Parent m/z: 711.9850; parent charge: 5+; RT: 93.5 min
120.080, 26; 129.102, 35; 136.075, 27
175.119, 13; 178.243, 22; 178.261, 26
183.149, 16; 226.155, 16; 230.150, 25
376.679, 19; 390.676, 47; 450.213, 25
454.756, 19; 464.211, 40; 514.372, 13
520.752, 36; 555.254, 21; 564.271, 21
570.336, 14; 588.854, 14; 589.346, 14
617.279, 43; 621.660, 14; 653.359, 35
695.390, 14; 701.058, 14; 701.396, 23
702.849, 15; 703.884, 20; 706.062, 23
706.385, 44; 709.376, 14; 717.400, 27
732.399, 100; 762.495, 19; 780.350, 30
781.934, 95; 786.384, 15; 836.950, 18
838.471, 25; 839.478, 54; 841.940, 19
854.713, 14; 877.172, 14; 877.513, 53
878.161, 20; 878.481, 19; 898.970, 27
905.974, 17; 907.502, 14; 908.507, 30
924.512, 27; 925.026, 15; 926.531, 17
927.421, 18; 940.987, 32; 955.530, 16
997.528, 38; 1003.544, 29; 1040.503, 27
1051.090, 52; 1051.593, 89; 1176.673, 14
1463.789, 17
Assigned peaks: Imm-F = 120.080, Imm-Y = 136.075, y1 = 175.119, internal KP = 226.155, internal TK = 230.150, b7^2 = 390.676, b8^2 = 464.211, y4 = 514.372, b9^2 = 520.752, b10-18^2 = 555.254, b10^2 = 564.271, b6 = 617.279, y11^2 = 653.359, y20^3 = 701.058, y20^3 M+1 = 701.396, y12^2 = 703.884, y13^2 = 732.399, y6 = 762.495, b7 = 780.350, y14^2 = 781.934, y15^2 = 838.471, y24^3 = 839.478, y25^3 = 877.172, y7 = 877.513, y17^2 = 924.512, b8 = 927.421, b18^2 = 940.987, b19^2 = 997.528, b9 = 1040.503, y20^2 = 1051.090, y20^2 M+1 = 1051.593, y10 = 1176.673, y13 = 1463.789
Match: AAAHEHYFLSVTKPGVTAIVGTEGNKDTFLILR - 99%
Modifications: none
Formula: C162H255N43O47
Observed mass: 3554.889 Da

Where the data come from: Sample details: organism: Saccharomyces cerevisiae. Digestion: trypsin. Peptides were fragmented with HCD.